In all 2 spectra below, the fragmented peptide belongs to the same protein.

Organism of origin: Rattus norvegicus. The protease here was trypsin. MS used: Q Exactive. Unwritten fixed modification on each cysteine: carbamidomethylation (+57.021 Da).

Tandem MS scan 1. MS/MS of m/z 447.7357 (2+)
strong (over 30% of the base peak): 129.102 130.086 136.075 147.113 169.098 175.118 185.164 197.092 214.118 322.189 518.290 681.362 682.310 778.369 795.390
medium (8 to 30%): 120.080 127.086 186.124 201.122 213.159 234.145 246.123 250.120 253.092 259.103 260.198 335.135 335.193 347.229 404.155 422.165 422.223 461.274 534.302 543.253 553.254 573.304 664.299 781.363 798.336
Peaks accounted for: 147.113 = y1, 260.198 = y2, 347.229 = y3, 461.274 = y4, 518.290 = y5, 681.362 = y6, 795.390 = y7, 214.118 = b2, 129.102 = y1-H2O, 130.086 = y1-NH3, 778.369 = y7-NH3, 197.092 = b2-NH3, 186.124 = a2, 201.122 = int SI, 259.103 = int GNS, 335.135 = int NYG, 422.165 = int YGNS, 136.075 = Y immonium
Potential peptides:
1) VNYGNSIK | 99%

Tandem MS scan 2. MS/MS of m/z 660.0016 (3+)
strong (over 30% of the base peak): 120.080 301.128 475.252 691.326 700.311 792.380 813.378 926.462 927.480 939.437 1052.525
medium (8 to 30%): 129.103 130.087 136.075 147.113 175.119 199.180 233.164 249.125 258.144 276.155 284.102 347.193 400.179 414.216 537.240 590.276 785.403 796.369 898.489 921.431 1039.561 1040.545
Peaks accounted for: 147.113 = y1, 276.155 = y2, 347.193 = y3, 475.252 = y5, 590.276 = y6, 691.326 = y7, 792.380 = y8, 939.437 = y9, 1052.525 = y10, 301.128 = b2, 414.216 = b3, 700.311 = b6, 813.378 = b7, 926.462 = b8, 1039.561 = b9, 129.103 = y1-H2O, 130.087 = y1-NH3, 258.144 = y2-H2O, 921.431 = y9-H2O, 796.369 = b7-NH3, 249.125 = int FT, 120.080 = F immonium, 136.075 = Y immonium
Potential peptides:
1) YHLGNDIILFTTDGAAEK | 99%

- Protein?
  Beta-galactosidase (Glb1, A6I3N5).

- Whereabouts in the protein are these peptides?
  YHLGNDIILFTTDGAAEK (210-227), VNYGNSIK (485-492).

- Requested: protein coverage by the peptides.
  Sequence coverage is 4% (26 of 647 residues).